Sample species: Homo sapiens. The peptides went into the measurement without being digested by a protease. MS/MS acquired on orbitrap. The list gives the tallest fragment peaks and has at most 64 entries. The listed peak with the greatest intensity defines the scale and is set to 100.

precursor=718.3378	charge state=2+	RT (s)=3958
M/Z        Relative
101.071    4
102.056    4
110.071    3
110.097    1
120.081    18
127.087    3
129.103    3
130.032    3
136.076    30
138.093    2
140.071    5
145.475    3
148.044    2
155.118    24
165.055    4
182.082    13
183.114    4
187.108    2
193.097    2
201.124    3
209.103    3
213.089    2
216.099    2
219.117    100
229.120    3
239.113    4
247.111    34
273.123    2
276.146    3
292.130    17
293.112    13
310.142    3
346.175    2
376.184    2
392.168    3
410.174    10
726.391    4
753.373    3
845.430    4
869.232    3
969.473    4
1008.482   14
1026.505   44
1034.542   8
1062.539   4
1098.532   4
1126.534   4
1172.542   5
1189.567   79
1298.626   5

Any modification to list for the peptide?
Yes, the following: oxidation on M1.

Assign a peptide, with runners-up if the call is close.
M[Oxidation]VYGNERFIQY
Conf.: 99%

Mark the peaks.
Q immonium 101.071
E immonium 102.056
F immonium 120.081
Y immonium 136.076
y1 182.082
b2-CH4SO 183.114
a2 219.117
b2 247.111
y2-H2O 292.130
y2-NH3 293.112
y2 310.142
b3-CH4SO 346.175
b3-H2O 392.168
b3 410.174
y5 726.391
y7 969.473
y8-H2O 1008.482
y8 1026.505
b9-CH4SO 1062.539
b9 1126.534
y9-NH3 1172.542
y9 1189.567

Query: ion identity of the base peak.
The peak at m/z 219.117 belongs to a2, i.e. the first 2 residues (MV), charge 1+, minus CO.

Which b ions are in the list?
b2, b3 and b9.

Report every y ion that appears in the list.
y1, y2, y5, y7, y8 and y9.